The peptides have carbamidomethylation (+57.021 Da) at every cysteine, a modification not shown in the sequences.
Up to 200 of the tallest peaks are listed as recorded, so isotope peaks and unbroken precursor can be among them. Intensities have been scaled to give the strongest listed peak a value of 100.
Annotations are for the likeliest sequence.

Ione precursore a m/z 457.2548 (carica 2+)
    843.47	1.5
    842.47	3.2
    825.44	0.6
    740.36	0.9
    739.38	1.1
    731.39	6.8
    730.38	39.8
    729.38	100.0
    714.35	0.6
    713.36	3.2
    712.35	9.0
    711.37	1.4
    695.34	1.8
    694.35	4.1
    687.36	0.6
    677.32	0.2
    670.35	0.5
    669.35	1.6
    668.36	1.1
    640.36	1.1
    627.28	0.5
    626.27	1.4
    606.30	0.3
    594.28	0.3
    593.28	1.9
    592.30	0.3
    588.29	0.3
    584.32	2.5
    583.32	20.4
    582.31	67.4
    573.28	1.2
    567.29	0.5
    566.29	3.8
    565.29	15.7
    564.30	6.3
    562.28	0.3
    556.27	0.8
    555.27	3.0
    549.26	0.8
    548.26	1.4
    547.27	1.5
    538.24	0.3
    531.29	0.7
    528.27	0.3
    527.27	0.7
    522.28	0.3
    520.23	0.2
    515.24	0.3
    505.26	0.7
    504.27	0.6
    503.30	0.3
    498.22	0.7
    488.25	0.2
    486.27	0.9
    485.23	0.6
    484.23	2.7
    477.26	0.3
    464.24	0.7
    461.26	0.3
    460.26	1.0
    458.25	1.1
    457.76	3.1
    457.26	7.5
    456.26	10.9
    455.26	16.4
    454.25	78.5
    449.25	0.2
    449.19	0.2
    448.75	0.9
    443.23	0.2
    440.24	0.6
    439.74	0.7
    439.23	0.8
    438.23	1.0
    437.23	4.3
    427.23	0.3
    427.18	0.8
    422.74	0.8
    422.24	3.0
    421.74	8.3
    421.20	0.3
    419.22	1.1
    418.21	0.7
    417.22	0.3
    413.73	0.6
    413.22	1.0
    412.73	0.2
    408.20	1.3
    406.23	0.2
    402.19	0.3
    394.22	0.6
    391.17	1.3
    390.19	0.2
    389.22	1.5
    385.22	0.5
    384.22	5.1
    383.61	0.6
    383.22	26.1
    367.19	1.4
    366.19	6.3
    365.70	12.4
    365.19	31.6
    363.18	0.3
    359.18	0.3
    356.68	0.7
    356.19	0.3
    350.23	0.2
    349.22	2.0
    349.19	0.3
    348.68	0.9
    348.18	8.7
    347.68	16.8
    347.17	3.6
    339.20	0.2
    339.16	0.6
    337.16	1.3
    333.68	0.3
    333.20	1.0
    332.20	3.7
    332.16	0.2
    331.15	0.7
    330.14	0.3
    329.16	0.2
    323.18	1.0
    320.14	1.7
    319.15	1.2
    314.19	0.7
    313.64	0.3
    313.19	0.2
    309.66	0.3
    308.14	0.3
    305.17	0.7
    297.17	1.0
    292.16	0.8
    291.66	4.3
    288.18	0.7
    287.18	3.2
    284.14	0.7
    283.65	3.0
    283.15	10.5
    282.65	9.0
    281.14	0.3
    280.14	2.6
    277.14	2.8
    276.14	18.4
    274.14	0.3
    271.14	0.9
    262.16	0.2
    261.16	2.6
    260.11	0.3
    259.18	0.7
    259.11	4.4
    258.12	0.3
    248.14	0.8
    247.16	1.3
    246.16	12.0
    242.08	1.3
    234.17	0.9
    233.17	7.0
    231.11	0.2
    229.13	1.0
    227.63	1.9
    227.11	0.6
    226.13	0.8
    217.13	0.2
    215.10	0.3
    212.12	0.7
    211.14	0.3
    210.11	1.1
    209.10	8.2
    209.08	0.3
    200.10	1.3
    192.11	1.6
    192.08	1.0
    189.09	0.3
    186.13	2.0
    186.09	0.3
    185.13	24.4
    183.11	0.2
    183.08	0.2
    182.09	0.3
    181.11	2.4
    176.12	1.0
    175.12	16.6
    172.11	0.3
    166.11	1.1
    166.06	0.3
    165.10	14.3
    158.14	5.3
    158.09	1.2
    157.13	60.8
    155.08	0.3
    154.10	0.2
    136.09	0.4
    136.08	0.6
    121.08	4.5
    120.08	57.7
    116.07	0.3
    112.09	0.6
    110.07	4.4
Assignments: {"175.12": "y1 +R", "246.16": "y2 +A", "383.22": "y3 +H", "454.25": "y4 +A", "227.63": "y4²⁺", "582.31": "y5 +Q", "291.66": "y5²⁺", "729.38": "y6 +F", "365.19": "y6²⁺", "842.47": "y7 +L", "421.74": "y7²⁺", "185.13": "b2 +AL", "332.20": "b3 +F", "460.26": "b4 +Q", "531.29": "b5 +A", "668.36": "b6 +H", "158.09": "y1-NH3", "229.13": "y2-NH3", "366.19": "y3-NH3", "437.23": "y4-NH3", "565.29": "y5-NH3", "283.15": "y5-NH3²⁺", "712.35": "y6-NH3", "356.68": "y6-NH3²⁺", "825.44": "y7-NH3", "413.22": "y7-NH3²⁺", "314.19": "b3-H2O", "443.23": "b4-NH3", "157.13": "a2", "503.30": "a5", "640.36": "a6", "448.75": "precursor-NH3²⁺", "457.26": "precursor²⁺", "172.11": "int(QA-CO)", "181.11": "int(AH-CO)", "200.10": "int(QA)", "209.10": "int(AH)", "233.17": "int(LF-CO)", "248.14": "int(FQ-CO)", "261.16": "int(LF)", "276.14": "int(FQ)", "280.14": "int(AHA)", "337.16": "int(QAH)", "347.17": "int(FQA)", "389.22": "int(LFQ)", "408.20": "int(QAHA)", "484.23": "int(FQAH)", "110.07": "immonium H", "112.09": "immonium R-NH3", "120.08": "immonium F", "121.08": "immonium F iso1", "158.14": "a2 iso1", "176.12": "y1 iso1", "186.13": "b2 iso1", "210.11": "int(AH) iso1", "234.17": "int(LF-CO) iso1", "247.16": "y2 iso1", "262.16": "int(LF) iso1", "277.14": "int(FQ) iso1", "281.14": "int(AHA) iso1", "283.65": "y5-NH3²⁺ iso1", "292.16": "y5²⁺ iso1", "333.20": "b3 iso1", "365.70": "y6²⁺ iso1", "367.19": "y3-NH3 iso1", "384.22": "y3 iso1", "385.22": "y3 iso2", "413.73": "y7-NH3²⁺ iso1", "422.24": "y7²⁺ iso1", "422.74": "y7²⁺ iso2", "438.23": "y4-NH3 iso1", "449.25": "precursor-NH3²⁺ iso1", "455.26": "y4 iso1", "457.76": "precursor²⁺ iso1", "461.26": "b4 iso1", "485.23": "int(FQAH) iso1", "566.29": "y5-NH3 iso1", "567.29": "y5-NH3 iso2", "583.32": "y5 iso1", "584.32": "y5 iso2", "713.36": "y6-NH3 iso1", "730.38": "y6 iso1", "731.39": "y6 iso2", "843.47": "y7 iso1"}
Proposed sequence: ALFQAHAR
Match confidence: 99%
Other candidates: n/a
Formula: C41H64N14O10; Share of listed intensity explained: 84%; Backbone bonds with an ion: 7 of 7; Order not fixed by the main ion series: none

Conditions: Sample organism: Homo sapiens. Fragmentation by HCD.